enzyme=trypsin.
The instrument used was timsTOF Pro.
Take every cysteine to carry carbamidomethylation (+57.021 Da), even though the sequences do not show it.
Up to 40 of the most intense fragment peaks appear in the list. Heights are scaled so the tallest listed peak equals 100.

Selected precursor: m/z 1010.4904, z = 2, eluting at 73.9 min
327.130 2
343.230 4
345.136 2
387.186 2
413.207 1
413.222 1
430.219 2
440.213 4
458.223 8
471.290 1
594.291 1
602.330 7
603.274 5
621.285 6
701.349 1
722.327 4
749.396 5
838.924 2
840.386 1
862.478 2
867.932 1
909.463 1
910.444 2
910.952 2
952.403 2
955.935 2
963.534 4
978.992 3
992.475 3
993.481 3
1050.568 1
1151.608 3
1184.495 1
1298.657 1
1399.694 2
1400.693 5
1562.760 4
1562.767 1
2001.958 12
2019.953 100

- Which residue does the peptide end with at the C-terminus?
  That is lysine (K).

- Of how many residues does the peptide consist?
  It has 18 residues.

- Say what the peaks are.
  343.23 y3; 471.29 y4; 602.33 y5; 749.40 y6; 862.48 y7; 963.53 y8; 1050.57 y9; 1151.61 y10; 1298.66 y11; 1399.69 y12; 1562.76 y13; 910.44 y16^2; 345.14 b4; 458.22 b5; 621.29 b6; 722.33 b7; 327.13 b4-H2O; 440.21 b5-H2O; 603.27 b6-H2O; 952.40 b9-H2O; 910.95 y16^2+i

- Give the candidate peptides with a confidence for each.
  EASGLYTM(+15.99)TSTLFMQPVK (confidence 99%)

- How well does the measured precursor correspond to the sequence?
  The deviation from the calculated m/z of 1010.4919 is -1.5 ppm.

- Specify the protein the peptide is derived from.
  Basal cell adhesion molecule isoform X1 (bcam, A0A6P6R5Z5, Carassius auratus), residues 204 to 221 (not unique: other genes encoding it, 3).